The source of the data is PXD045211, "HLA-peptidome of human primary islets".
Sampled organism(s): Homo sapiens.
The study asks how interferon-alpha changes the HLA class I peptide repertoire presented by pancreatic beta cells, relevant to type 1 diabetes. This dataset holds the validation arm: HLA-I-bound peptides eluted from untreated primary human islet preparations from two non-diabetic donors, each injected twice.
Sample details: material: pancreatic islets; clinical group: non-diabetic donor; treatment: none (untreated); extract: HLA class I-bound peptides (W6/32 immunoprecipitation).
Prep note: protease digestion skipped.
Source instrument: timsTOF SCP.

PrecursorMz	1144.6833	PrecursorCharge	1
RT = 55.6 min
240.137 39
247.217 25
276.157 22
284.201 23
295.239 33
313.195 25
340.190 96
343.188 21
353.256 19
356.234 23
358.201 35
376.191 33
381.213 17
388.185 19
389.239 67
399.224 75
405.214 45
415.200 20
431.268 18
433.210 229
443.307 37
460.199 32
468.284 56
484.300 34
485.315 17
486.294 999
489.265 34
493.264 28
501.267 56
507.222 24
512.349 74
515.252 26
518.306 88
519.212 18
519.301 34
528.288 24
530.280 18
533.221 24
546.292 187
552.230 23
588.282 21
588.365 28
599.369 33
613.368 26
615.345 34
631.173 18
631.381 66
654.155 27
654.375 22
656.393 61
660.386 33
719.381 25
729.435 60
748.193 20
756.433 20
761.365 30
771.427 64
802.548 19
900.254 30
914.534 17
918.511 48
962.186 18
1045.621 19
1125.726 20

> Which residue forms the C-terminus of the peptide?
The residue is lysine (K).

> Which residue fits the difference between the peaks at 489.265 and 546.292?
The gap amounts to 57.027; the matching residue is glycine (G) at residue mass 57.021.

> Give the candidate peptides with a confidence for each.
ILFDGIPLEK
Confidence in the match: very strong, 99%

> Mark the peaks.
m/z 276.157: y2
m/z 389.239: y3
m/z 486.294: y4
m/z 599.369: y5
m/z 656.393: y6
m/z 771.427: y7
m/z 918.511: y8
m/z 489.265: b4
m/z 546.292: b5
m/z 756.433: b7
m/z 468.284: y4-18
m/z 528.288: b5-18
m/z 518.306: a5
m/z 340.190: int. PLE
m/z 376.191: int. LFD
m/z 433.210: int. LFDG
m/z 519.301: a5 isotope